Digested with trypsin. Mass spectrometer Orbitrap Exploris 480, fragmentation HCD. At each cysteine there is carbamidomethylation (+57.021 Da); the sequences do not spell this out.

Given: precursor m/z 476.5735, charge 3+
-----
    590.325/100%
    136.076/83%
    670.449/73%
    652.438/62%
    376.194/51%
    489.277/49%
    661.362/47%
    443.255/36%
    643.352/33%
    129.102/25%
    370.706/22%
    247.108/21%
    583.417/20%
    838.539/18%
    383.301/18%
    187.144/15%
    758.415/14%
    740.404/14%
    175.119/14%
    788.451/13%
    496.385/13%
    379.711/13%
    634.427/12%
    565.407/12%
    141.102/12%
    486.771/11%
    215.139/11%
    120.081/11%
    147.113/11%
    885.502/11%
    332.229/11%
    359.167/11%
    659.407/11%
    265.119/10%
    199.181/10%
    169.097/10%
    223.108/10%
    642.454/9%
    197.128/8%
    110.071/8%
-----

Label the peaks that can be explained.
| m/z | ion |
|---|---|
| 147.113 | y1 +K |
| 332.229 | y3 +GK |
| 659.407 | y6 +DLV |
| 788.451 | y7 +E |
| 885.502 | y8 +P |
| 443.255 | y8 2+ |
| 486.771 | y9 2+ +S |
| 129.102 | y1-H2O |
| 265.119 | a2 |
| 136.076 | immonium Y |

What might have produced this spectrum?
EYYSPEDLVGKK, probability 0.99